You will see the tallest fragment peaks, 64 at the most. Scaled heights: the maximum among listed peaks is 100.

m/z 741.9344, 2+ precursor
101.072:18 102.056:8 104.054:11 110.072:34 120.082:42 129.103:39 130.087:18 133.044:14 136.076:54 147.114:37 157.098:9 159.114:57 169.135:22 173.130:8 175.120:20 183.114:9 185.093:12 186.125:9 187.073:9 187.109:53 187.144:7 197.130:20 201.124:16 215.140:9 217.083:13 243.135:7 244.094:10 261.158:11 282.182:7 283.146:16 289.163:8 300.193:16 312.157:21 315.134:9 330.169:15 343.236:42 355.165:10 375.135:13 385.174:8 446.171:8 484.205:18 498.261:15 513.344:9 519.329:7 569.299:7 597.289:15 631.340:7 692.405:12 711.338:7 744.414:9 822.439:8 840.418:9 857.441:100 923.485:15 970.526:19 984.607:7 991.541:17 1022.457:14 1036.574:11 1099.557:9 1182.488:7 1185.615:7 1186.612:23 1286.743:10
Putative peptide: VPSSGASSALIGIPVK
Confidence: 75%
Fragment assignments: 129.103: y1-H2O, 130.087: y1-NH3, 147.114: y1, 169.135: a2, 197.130: b2, 343.236: y3, 513.344: y5, 519.329: y11-H2O²⁺, 692.405: y15²⁺, 857.441: b10, 970.526: b11, 984.607: y10, 1286.743: y14

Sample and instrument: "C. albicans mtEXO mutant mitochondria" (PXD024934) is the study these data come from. Sample organism: Candida albicans. The sample: material: isolated mitochondria; extract: FASP trypsin digest. Enzymatic digestion was performed using trypsin. Data were collected with HCD fragmentation on LTQ Orbitrap Elite.